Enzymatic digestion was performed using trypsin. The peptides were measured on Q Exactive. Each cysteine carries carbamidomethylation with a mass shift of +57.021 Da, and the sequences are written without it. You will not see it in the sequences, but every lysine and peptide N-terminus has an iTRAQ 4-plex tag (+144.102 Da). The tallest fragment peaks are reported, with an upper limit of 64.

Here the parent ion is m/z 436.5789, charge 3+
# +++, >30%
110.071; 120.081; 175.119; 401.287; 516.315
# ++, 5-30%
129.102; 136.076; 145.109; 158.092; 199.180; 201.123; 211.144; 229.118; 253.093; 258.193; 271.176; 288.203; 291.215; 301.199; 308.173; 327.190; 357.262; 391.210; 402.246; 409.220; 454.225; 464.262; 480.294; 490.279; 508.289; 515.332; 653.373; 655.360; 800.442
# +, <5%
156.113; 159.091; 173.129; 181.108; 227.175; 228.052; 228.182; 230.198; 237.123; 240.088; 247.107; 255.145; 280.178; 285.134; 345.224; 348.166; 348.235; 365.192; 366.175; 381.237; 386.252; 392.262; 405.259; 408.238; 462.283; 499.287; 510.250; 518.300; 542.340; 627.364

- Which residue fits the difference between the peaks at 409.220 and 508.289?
  A difference of 99.069 is observed; it matches valine (V), residue mass 99.068.

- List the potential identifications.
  {"YTVFHDLIR": "99%"}

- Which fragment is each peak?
  110.071 H immonium
120.081 F immonium
136.076 Y immonium
145.109 cleaved tag
158.092 y1-NH3
173.129 TV-CO internal
175.119 y1
199.180 LI-CO internal
201.123 TV internal
227.175 LI internal
229.118 DL internal
253.093 HD internal
271.176 y2-NH3
280.178 a1
285.134 FH internal
288.203 y2
308.173 b1
327.190 y5++
366.175 HDL internal
391.210 b2-H2O
401.287 y3
409.220 b2
454.225 b6++
480.294 a3
490.279 b3-H2O
499.287 y4-NH3
508.289 b3
516.315 y4
627.364 a4
653.373 y5
655.360 b4
800.442 y6